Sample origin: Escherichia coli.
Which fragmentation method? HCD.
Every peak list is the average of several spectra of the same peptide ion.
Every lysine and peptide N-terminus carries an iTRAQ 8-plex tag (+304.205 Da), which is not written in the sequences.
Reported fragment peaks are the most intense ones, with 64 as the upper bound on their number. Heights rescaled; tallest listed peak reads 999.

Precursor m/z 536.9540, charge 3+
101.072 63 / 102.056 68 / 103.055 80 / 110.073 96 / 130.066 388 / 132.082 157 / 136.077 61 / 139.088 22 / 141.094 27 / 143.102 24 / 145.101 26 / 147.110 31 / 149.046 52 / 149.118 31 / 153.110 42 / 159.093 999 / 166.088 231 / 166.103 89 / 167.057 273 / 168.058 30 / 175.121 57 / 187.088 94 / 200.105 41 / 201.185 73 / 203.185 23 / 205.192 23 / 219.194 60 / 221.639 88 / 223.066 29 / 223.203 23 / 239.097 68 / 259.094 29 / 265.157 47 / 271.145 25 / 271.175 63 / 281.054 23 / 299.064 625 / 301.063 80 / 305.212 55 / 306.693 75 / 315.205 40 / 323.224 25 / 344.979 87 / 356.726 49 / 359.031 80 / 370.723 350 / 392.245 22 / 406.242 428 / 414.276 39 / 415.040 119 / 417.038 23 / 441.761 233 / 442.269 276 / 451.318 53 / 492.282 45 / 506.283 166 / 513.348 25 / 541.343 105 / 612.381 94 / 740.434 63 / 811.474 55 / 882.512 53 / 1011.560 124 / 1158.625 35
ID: HVAQAAEFWVF
Certainty: confident, 99%
Chemical formula: C71[13C]7H109N18[15N]O18
Calculated monoisotopic mass: 1607.8403 Da
Source protein: Oxygen-insensitive NADPH nitroreductase (nfsA, P17117)
Residues: 69-79
Organism: Escherichia coli
Fragment assignments:
166.09: y1
265.16: y2
442.27: b1
221.64: b1^2+
541.34: b2
271.18: b2^2+
612.38: b3
306.69: b3^2+
740.43: b4
370.72: b4^2+
811.47: b5
406.24: b5^2+
882.51: b6
441.76: b6^2+
1011.56: b7
506.28: b7^2+
1158.63: b8
414.28: a1
513.35: a2
200.11: internal AQ
271.15: internal AQA
101.07: imm(Q)
102.06: imm(E)
110.07: imm(H)
159.09: imm(W)
305.21: whole tag